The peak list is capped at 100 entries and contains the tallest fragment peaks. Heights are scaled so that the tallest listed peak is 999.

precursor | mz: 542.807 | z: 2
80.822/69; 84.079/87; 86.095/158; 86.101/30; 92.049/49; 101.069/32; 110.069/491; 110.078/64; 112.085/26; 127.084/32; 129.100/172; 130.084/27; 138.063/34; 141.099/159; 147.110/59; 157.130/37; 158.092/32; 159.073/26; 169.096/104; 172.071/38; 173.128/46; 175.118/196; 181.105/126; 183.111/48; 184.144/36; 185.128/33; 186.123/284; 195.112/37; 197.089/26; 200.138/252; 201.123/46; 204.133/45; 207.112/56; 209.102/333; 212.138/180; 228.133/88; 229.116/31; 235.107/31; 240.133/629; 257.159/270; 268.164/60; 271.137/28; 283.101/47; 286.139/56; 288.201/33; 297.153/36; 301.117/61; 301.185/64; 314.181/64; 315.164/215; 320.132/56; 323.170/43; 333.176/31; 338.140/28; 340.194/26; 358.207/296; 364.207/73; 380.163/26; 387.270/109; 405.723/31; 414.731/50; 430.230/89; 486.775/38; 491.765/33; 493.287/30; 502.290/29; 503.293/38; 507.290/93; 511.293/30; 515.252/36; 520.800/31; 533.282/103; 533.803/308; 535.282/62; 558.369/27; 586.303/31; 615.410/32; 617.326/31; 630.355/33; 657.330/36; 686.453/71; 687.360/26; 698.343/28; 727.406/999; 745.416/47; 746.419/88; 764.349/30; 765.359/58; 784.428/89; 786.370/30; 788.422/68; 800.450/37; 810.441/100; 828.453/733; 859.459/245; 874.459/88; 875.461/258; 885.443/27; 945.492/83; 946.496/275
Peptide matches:
1) AK(cam)TPQDVLR: 75%
2) other: 25%
Assignments: immonium L/I at 86.10 | immonium Q at 101.07 | immonium R-NH3 at 112.09 | y1-NH3 at 158.09 | y1 at 175.12 | b4++ at 228.13 | b2-NH3 at 240.13 | b2 at 257.16 | y2 at 288.20 | b3-H2O at 340.19 | b3 at 358.21 | y6++ at 364.21 | y3 at 387.27 | y7-H2O++ at 405.72 | y7++ at 414.73 | y8++ at 507.29 | p-H2O++ at 533.80 | y5 at 630.36 | b6 at 698.34 | y6 at 727.41 | y7-H2O at 810.44 | y7 at 828.45

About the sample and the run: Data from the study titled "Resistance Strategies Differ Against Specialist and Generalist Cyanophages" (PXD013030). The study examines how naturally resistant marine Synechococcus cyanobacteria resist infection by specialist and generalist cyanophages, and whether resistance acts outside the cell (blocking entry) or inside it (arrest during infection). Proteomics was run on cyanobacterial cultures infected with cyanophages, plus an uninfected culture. Sample details: organism: Synechococcus; treatment: cyanophage infection. Proteins were digested with trypsin. Instrument: Q Exactive; fragmentation: HCD.